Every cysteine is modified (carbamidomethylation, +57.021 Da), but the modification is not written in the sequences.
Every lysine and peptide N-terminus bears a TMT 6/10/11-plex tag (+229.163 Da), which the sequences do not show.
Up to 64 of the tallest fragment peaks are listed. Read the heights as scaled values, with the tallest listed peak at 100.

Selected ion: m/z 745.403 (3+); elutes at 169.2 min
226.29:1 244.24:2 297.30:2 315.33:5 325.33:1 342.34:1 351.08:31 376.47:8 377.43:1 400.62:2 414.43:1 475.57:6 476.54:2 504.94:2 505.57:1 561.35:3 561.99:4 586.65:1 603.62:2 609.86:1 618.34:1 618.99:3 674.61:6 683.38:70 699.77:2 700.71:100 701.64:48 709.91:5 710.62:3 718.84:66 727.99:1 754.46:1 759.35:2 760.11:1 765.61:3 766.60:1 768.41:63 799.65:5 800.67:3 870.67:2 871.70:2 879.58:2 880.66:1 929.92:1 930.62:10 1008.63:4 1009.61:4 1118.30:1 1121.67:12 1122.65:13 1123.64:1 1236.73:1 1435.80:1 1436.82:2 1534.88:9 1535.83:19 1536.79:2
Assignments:
y4 700.71
y4 M+1 701.64
y4 2+ 351.08
b7 1121.67
b11 1534.88
y1 376.47
y2 475.57
y5 799.65
b6 1008.63
y5 M+1 800.67
b7 2+ 561.35
b4 765.61
y5 2+ 400.62
b6 2+ 504.94
y3 603.62
b5 879.58
y2 M+1 476.54
y1 M+1 377.43
b4 M+1 766.60
b10 1435.80
Candidate sequences: {"DFCLNEINEAVPQVK": 0.99}
Modified residues: only the fixed ones
Molecular formula: C93[13C]8H162N22[15N]2O30S
Share of listed intensity explained: 44%
Bonds covered: 9 of 14
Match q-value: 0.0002
Protein: G protein-coupled receptor kinase 3 (GRK3, P35626)
Protein's organism: Homo sapiens
Stretches of unproven order: D1-L4, N8-A10

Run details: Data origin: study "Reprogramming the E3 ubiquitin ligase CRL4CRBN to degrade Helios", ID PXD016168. The sample was prepared from Homo sapiens. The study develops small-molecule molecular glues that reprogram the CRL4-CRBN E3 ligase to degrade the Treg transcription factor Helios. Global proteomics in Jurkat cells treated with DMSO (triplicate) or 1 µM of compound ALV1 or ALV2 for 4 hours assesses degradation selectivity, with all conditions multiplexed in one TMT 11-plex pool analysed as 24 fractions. Recorded for this sample: run type: fraction series; strain: Jurkat; material: cells; health: T-cell acute lymphoblastic leukemia cell line; time: 4 hours; tmt channels: vehicle (DMSO) x3, ALV1 1 µM, ALV2 1 µM; fraction: 18. Enzyme: trypsin. MS instrument: Orbitrap Fusion Lumos | fragmentation: CID. The fragment scans are low resolution (about ±0.5 m/z).